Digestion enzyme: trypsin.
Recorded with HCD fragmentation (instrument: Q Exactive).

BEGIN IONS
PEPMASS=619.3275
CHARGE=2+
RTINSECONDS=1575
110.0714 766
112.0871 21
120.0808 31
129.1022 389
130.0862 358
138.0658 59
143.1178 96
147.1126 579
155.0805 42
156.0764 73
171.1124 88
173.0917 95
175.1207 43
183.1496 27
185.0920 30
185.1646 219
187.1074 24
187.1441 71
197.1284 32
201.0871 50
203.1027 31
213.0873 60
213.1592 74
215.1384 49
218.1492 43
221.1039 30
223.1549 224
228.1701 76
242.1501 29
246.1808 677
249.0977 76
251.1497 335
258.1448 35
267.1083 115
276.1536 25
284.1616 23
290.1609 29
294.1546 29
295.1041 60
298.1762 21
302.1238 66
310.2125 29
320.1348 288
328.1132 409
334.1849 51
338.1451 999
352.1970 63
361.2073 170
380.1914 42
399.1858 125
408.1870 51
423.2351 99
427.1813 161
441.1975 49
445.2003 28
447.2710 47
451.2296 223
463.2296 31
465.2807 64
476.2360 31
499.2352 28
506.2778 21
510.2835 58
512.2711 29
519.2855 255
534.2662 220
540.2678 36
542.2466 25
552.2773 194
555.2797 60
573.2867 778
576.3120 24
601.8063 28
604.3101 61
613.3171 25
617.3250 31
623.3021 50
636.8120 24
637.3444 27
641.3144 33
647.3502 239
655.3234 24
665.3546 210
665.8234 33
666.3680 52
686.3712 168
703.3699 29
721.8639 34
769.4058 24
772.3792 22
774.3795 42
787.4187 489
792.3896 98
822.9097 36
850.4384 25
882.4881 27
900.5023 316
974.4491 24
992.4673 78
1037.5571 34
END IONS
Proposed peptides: {"AEHLTLPDDVK": "99%"}
Theoretical neutral mass: 1236.6350 Da
Neutral mass: 1236.640 Da
Residues whose order the peaks leave open: A1-E2
Explained peaks: 338.15 b3; 573.29 y5; 110.07 immonium H; 246.18 y2; 147.11 y1; 787.42 y7; 328.11 internal PDD; 129.10 y1-H2O; 130.09 y1-NH3; 251.15 internal HL; 900.50 y8; 320.13 b3-H2O; 519.29 y9++; 647.35 b6-H2O; 223.15 internal HL-CO; 451.23 b4; 534.27 b5-H2O; 665.35 b6; 552.28 b5; 361.21 y3; 686.37 y6; 427.18 internal PDDV; 267.11 internal EH; 423.24 a4; 173.09 a2; 992.47 b9; 249.10 internal EH-H2O; 228.17 y2-H2O; 187.14 internal LT-CO; 465.28 internal HLTL; 352.20 internal HLT; 555.28 y5-H2O; 213.09 internal PD; 510.28 y9-H2O++; 334.18 internal HLT-H2O; 201.09 b2; 441.20 internal LPDD; 215.14 internal LT; 380.19 internal EHL; 1037.56 y9; 197.13 internal LT-H2O; 476.24 y4; 185.09 internal PD-CO; 882.49 y8-H2O; 769.41 y7-H2O; 974.45 b9-H2O